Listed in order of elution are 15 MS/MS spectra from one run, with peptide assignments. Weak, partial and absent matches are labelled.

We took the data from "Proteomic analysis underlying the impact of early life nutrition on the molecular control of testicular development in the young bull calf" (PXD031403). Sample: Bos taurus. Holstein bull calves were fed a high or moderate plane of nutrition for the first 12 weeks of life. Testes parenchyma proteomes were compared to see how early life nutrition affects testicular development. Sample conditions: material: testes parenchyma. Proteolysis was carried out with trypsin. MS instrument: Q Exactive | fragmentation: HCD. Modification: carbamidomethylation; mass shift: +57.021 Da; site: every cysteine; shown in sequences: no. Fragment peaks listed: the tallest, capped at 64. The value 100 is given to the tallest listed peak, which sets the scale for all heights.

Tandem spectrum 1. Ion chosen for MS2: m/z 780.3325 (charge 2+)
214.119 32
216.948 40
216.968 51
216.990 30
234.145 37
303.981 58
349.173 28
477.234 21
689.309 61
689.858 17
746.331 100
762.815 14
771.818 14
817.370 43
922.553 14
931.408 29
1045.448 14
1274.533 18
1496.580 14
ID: none found

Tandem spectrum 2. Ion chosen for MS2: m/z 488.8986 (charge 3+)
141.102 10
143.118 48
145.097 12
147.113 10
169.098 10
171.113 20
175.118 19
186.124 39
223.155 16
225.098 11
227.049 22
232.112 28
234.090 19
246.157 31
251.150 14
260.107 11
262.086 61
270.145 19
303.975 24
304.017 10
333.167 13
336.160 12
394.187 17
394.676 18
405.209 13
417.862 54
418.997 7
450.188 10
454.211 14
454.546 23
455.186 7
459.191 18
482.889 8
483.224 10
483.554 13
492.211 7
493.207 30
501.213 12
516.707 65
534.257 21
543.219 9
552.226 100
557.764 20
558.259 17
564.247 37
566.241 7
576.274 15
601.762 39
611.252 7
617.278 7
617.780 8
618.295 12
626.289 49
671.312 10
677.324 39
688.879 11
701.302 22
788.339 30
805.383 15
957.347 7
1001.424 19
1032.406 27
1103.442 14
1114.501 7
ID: NVHIENSHETER, fair
Fragment matches:
- 175.118: y1
- 186.124: a2
- 333.167: b3-H2O
- 336.160: y5 2+
- 405.209: y3
- 417.862: y10 3+
- 455.186: internal SHET
- 482.889: p-H2O 3+
- 483.224: p-NH3 3+
- 483.554: p-NH3 3+ isotope
- 492.211: y8-H2O 2+
- 501.213: y8 2+
- 534.257: y4
- 557.764: y9 2+
- 576.274: b5-NH3
- 617.278: y10-H2O 2+
- 617.780: y10-NH3 2+
- 626.289: y10 2+
- 671.312: y5
- 1001.424: y8
- 1114.501: y9

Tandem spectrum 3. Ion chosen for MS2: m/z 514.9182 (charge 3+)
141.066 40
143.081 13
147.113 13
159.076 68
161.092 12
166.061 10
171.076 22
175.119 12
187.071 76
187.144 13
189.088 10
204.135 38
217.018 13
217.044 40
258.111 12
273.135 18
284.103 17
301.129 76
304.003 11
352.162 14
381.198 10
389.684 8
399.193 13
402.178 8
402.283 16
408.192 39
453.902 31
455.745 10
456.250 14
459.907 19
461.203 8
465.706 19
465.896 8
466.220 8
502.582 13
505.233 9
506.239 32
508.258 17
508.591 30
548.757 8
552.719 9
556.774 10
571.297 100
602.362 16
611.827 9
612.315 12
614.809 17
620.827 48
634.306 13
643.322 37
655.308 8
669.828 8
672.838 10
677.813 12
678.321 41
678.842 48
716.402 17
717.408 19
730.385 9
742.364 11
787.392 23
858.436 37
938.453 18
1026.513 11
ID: GEAGSP(+15.99)GIAGPKGEDGK, fair
Fragment matches:
- 147.113: y1
- 159.076: a2
- 187.071: b2
- 204.135: y2
- 258.111: b3
- 505.233: y5
- 571.297: y12 2+
- 614.809: y13 2+
- 634.306: y14-H2O 2+
- 643.322: y14 2+
- 669.828: y15-H2O 2+
- 678.842: y15 2+
- 730.385: y7
- 787.392: y8
- 858.436: y9

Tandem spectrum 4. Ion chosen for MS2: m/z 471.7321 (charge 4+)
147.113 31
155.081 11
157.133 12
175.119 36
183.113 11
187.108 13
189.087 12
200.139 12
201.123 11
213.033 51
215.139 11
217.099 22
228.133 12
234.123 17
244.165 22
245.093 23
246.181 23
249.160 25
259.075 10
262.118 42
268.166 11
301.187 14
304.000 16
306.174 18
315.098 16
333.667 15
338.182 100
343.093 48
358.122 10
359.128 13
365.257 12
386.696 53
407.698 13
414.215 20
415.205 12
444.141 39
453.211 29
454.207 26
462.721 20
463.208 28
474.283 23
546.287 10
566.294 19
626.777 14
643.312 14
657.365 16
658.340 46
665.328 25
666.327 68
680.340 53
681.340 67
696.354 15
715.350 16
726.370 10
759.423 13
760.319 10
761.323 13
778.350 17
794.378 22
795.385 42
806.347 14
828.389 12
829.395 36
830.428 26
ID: no reliable match

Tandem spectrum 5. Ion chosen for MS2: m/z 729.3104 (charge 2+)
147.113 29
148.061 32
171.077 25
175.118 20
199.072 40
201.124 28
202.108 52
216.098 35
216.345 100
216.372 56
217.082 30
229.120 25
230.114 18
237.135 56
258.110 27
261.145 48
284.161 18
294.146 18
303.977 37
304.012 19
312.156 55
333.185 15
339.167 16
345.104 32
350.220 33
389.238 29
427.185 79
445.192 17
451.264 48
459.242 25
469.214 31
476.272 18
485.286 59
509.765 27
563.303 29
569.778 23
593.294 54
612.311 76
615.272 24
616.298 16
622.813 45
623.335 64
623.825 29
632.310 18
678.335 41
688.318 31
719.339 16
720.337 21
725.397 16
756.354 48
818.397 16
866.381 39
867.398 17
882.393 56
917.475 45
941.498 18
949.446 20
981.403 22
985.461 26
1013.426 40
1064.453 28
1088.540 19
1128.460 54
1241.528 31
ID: ESIDMGM(+15.99)N(+0.98)SSKIE, good; or ESIDM(+15.99)GMN(+0.98)SSKIE, speculative
Protein match: Adrenodoxin, mitochondrial (FDX1, P00257)
Fragment matches under the best match:
- 148.061: y1
- 199.072: b2-H2O
- 217.082: b2
- 261.145: y2
- 312.156: b3-H2O
- 389.238: y3
- 427.185: b4-H2O
- 445.192: b4
- 459.242: y4-NH3
- 476.272: y4
- 563.303: y5
- 678.335: y6
- 882.393: y8
- 1013.426: y9
- 1064.453: y10-CH4SO
- 1128.460: y10
- 1241.528: y11

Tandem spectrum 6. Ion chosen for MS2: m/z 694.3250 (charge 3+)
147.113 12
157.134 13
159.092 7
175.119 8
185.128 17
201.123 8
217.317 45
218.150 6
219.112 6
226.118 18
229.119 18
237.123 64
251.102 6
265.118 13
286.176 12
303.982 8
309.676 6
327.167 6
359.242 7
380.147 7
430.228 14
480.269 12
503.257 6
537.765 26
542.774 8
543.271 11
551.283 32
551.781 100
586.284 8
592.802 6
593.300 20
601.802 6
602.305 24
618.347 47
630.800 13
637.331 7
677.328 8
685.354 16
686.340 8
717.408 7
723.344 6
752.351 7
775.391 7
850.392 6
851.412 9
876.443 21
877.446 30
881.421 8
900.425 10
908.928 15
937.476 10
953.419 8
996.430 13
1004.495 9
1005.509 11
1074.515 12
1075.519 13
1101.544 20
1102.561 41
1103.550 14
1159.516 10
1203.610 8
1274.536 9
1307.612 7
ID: TYDSGIHSGANTCVPSLSSK, good
Protein match: Junction plakoglobin (JUP, Q8SPJ1)
Fragment matches:
- 147.113: y1
- 237.123: a2
- 265.118: b2
- 309.676: y6 2+
- 380.147: b3
- 537.765: y10-H2O 2+
- 601.802: y12-H2O 2+
- 618.347: y6
- 717.408: y7
- 851.412: y17 2+
- 877.446: y8
- 900.425: y18-NH3 2+
- 908.928: y18 2+
- 1074.515: y10-H2O
- 1075.519: y10-NH3
- 1307.612: y13

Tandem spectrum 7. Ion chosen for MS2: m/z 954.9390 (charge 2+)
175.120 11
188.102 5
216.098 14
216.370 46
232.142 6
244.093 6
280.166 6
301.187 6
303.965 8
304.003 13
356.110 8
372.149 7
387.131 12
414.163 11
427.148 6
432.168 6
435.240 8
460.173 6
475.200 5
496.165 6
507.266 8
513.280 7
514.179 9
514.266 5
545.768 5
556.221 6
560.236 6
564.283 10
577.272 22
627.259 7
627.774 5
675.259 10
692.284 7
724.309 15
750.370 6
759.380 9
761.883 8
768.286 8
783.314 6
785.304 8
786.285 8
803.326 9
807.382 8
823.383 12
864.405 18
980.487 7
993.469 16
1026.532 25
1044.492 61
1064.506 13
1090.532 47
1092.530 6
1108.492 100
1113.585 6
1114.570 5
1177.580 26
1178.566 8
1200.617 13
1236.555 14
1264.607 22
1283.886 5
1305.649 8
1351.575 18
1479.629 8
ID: EEDASLSSPAVVM(+15.99)PTM(+15.99)GR, tentative; or EEDASLSSPAVVM(+15.99)P(+15.99)TMGR, speculative
Fragment matches under the best match:
- 175.120: y1
- 232.142: y2
- 356.110: b3-H2O
- 427.148: b4-H2O
- 513.280: y5-CH4SO
- 514.179: b5-H2O
- 514.266: internal PAVVM(+15.99)
- 545.768: y10 2+
- 577.272: y5
- 627.259: b6-H2O
- 724.309: y6
- 759.380: y15-H2O 2+
- 823.383: y7
- 993.469: y9
- 1090.532: y10
- 1177.580: y11
- 1264.607: y12

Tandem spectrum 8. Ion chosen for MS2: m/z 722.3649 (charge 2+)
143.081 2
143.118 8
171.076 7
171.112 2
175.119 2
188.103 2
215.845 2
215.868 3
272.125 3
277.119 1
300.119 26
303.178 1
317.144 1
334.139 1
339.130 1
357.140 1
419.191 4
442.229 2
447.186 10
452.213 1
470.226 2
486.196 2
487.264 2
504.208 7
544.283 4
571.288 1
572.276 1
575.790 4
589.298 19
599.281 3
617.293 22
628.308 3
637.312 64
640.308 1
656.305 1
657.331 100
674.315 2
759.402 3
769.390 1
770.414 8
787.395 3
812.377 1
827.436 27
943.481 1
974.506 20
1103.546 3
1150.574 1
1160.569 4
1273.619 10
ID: GIP(+15.99)GEFGLP(+15.99)GP(+15.99)AGAR, fair
Fragment matches:
- 143.081: internal P(+15.99)G-CO
- 143.118: a2
- 171.076: internal P(+15.99)G
- 171.112: b2
- 175.119: y1
- 277.119: internal EF
- 300.119: internal P(+15.99)GE
- 303.178: y3
- 334.139: internal GEF
- 442.229: a5
- 447.186: internal P(+15.99)GEF
- 452.213: b5-H2O
- 470.226: b5
- 487.264: y5
- 504.208: internal P(+15.99)GEFG
- 544.283: y6
- 572.276: y12-NH3 2+
- 589.298: a6
- 599.281: b6-H2O
- 617.293: b6
- 628.308: y13-H2O 2+
- 637.312: y13 2+
- 640.308: y7-NH3
- 656.305: b7-H2O
- 657.331: y7
- 674.315: b7
- 759.402: a8
- 769.390: b8-H2O
- 770.414: y8
- 787.395: b8
- 827.436: y9
- 974.506: y10
- 1103.546: y11
- 1160.569: y12
- 1273.619: y13

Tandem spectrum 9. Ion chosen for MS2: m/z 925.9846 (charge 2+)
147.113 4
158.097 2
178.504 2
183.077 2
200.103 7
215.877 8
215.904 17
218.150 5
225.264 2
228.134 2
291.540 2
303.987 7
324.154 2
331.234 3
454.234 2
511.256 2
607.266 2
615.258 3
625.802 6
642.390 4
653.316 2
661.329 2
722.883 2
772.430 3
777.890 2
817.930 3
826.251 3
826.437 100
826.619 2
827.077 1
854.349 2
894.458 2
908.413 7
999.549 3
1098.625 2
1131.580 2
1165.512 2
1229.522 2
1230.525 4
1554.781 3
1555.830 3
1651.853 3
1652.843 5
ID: AQPPETEVNLANNAALAK, good
Protein match: Microtubule-associated protein 4 (MAP4, P36225)
Fragment matches:
- 147.113: y1
- 183.077: b2-NH3
- 200.103: b2
- 218.150: y2
- 228.134: internal NL
- 324.154: internal PPE
- 331.234: y3
- 607.266: b6-NH3
- 653.316: internal PPETEV
- 772.430: y8
- 817.930: y16-NH3 2+
- 826.437: y16 2+
- 999.549: y10
- 1098.625: y11
- 1651.853: y16
- 1652.843: y16 isotope

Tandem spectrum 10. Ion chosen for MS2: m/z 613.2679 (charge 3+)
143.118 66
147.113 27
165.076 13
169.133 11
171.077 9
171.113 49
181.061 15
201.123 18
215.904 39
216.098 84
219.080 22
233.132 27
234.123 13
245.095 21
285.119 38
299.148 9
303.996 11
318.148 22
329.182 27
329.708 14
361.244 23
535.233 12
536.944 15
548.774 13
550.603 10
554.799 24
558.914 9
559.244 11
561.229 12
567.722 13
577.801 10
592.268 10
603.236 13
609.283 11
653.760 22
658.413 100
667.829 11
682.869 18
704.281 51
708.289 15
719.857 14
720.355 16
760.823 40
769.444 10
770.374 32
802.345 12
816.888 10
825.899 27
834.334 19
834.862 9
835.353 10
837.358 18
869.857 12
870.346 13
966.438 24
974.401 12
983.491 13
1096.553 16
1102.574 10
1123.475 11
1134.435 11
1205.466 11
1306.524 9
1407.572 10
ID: VAM(+15.99)ITTACHEFFEHE, firm
Protein match: Protein S100-B (S100B, P02638)
Fragment matches:
- 143.118: a2
- 171.113: b2
- 285.119: y2
- 318.148: b3
- 561.229: y4
- 567.722: y8 2+
- 603.236: y9 2+
- 653.760: y10 2+
- 704.281: y11 2+
- 708.289: y5
- 760.823: y12 2+
- 802.345: y13-CH4SO 2+
- 834.334: y13 2+
- 837.358: y6
- 869.857: y14 2+
- 974.401: y7
- 1134.435: y8
- 1205.466: y9
- 1306.524: y10
- 1407.572: y11

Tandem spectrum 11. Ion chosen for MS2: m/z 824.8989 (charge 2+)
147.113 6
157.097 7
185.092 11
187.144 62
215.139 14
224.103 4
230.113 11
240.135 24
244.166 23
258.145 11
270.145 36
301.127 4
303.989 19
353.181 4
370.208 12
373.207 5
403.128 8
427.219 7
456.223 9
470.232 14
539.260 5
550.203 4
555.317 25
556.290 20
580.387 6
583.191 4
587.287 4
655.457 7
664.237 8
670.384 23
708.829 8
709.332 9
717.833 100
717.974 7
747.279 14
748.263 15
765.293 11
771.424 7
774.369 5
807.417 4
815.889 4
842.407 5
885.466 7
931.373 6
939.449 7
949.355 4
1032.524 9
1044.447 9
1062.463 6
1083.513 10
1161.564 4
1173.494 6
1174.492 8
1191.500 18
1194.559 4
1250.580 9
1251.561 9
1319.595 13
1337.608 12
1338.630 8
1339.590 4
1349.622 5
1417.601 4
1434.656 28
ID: unassigned

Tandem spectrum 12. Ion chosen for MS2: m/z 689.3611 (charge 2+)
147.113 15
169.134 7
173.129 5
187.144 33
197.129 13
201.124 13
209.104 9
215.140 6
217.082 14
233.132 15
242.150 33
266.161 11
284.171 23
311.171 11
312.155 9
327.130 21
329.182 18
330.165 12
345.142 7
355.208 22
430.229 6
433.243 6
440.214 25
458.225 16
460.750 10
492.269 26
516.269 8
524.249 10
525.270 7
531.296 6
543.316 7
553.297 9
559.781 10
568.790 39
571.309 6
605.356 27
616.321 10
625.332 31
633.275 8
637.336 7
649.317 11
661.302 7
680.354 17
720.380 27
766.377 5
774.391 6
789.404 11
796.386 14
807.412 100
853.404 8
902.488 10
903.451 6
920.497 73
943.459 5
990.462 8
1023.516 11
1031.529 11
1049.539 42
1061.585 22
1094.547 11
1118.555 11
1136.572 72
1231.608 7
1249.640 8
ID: GALSELSDLHAHK, firm
Fragment matches:
- 147.113: y1
- 173.129: internal LS-CO
- 201.124: internal LS
- 209.104: internal HA
- 217.082: internal SE
- 242.150: b3
- 266.161: y2-H2O
- 284.171: y2
- 311.171: b4-H2O
- 312.155: internal LSE-H2O
- 329.182: b4
- 330.165: internal LSE
- 355.208: y3
- 430.229: a5
- 440.214: b5-H2O
- 458.225: b5
- 460.750: y8 2+
- 492.269: y4
- 516.269: y9-H2O 2+
- 525.270: y9 2+
- 543.316: a6
- 553.297: b6-H2O
- 559.781: y10-H2O 2+
- 568.790: y10 2+
- 571.309: b6
- 605.356: y5
- 616.321: y11-H2O 2+
- 625.332: y11 2+
- 680.354: p-H2O 2+
- 720.380: y6
- 789.404: y7-H2O
- 807.412: y7
- 902.488: y8-H2O
- 920.497: y8
- 1023.516: b10
- 1031.529: y9-H2O
- 1049.539: y9
- 1094.547: b11
- 1118.555: y10-H2O
- 1136.572: y10
- 1231.608: b12

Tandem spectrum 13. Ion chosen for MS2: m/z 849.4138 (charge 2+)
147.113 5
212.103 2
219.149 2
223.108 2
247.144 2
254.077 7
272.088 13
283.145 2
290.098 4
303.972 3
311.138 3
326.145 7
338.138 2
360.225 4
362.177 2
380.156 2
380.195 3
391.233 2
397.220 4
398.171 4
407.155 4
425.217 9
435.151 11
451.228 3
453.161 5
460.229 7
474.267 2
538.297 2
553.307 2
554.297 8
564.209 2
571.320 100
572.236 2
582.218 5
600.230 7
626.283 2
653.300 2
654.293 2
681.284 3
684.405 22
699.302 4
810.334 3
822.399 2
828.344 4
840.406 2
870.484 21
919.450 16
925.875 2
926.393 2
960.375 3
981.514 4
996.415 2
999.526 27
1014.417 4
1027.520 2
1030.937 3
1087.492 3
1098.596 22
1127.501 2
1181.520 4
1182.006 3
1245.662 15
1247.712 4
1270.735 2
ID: N(+0.98)SSYFVEWIPNNVK, firm
Fragment matches:
- 147.113: y1
- 212.103: internal PN
- 219.149: internal FV-CO
- 247.144: internal FV
- 272.088: b3-H2O
- 283.145: internal YF-CO
- 290.098: b3
- 311.138: internal YF
- 326.145: internal PNN
- 338.138: internal SSY
- 360.225: y3
- 398.171: internal SYF
- 425.217: internal PNNV
- 435.151: b4-H2O
- 453.161: b4
- 474.267: y4
- 554.297: y5-NH3
- 571.320: y5
- 572.236: a5
- 582.218: b5-H2O
- 600.230: b5
- 681.284: b6-H2O
- 684.405: y6
- 699.302: b6
- 810.334: b7-H2O
- 828.344: b7
- 840.406: p-H2O 2+
- 870.484: y7
- 981.514: y8-H2O
- 996.415: b8-H2O
- 999.526: y8
- 1014.417: b8
- 1098.596: y9
- 1127.501: b9
- 1245.662: y10

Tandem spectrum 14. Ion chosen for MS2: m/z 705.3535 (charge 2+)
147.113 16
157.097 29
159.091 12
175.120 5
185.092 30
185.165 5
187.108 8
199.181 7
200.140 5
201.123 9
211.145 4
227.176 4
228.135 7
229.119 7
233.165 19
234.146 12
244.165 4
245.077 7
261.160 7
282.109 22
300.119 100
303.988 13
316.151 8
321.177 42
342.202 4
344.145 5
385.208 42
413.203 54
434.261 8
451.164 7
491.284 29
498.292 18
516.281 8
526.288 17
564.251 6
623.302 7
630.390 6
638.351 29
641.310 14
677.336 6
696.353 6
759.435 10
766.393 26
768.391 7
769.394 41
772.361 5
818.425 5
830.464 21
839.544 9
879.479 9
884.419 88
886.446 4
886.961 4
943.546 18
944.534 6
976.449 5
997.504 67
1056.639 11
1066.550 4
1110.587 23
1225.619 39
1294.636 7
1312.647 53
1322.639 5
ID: PSDLLDMFGISSK, firm
Protein match: Transketolase-like protein 1 (TKTL1, Q2NL26)
Fragment matches:
- 147.113: y1
- 157.097: a2
- 185.092: b2
- 199.181: internal LL-CO
- 201.123: internal IS
- 227.176: internal LL
- 229.119: internal DL
- 234.146: y2
- 282.109: b3-H2O
- 300.119: b3
- 316.151: internal SDL
- 321.177: y3
- 342.202: internal DLL
- 385.208: a4
- 413.203: b4
- 434.261: y4
- 451.164: internal DMFG
- 491.284: y5
- 498.292: a5
- 526.288: b5
- 623.302: b6-H2O
- 638.351: y6
- 641.310: b6
- 696.353: p-H2O 2+
- 769.394: y7
- 772.361: b7
- 884.419: y8
- 976.449: b9
- 997.504: y9
- 1110.587: y10
- 1225.619: y11
- 1294.636: y12-H2O
- 1312.647: y12

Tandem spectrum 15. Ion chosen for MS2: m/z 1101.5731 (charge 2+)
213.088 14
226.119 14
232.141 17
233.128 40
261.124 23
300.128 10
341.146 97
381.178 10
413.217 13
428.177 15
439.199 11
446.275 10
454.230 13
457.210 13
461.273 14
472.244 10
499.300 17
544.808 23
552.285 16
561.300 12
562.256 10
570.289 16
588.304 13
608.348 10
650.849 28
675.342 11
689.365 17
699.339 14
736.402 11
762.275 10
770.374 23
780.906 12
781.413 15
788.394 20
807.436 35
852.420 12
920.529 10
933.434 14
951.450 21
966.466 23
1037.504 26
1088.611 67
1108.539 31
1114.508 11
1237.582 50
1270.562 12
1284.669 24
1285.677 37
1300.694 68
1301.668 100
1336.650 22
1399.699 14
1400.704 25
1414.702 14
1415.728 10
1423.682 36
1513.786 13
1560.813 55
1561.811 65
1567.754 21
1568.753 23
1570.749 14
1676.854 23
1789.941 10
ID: ANNLLYIDPDAFQN(+0.98)LPNLR, speculative; or ANNLLYIDPDAFQ(+0.98)NLPNLR, speculative; or ANNLLYIDPDAFQNLPNLR with an M+1 precursor, speculative
Fragment matches under the best match:
- 300.128: b3
- 413.217: b4
- 499.300: y4
- 689.365: b6
- 1285.677: y11
- 1400.704: y12
- 1513.786: y13
- 1676.854: y14
- 1789.941: y15